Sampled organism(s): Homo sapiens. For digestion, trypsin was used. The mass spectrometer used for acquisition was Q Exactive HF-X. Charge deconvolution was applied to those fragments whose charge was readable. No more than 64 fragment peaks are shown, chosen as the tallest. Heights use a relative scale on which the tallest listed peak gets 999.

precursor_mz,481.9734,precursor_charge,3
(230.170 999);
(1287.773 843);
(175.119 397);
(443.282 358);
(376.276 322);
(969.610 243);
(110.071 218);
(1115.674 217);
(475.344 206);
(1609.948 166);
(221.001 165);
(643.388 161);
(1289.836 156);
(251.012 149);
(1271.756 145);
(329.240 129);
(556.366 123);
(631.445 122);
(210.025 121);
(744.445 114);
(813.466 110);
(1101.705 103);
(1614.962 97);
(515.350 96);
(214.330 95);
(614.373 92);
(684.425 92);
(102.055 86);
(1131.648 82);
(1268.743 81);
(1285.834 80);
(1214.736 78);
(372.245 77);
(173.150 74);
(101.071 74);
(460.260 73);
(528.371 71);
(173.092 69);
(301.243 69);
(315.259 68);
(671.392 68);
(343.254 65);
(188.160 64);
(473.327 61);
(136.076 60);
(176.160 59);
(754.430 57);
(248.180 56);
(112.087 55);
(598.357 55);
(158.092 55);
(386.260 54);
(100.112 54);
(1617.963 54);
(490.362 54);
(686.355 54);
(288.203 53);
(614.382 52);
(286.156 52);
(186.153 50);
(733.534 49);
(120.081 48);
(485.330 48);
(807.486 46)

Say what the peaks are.
imm. Q	101.071
imm. E	102.055
imm. R-NH3	112.087
y1-NH3	158.092
y1	175.119
tag ion	230.170
a1	301.243
b1	329.240
b2	443.282
y2-NH3	515.350
a3	528.371
b3	556.366
y3	631.445
b4	684.425
b5	813.466
y7	1115.674

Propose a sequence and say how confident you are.
1) [TMT6plex]-VNLQEVK[TMT6plex]R	high, 99%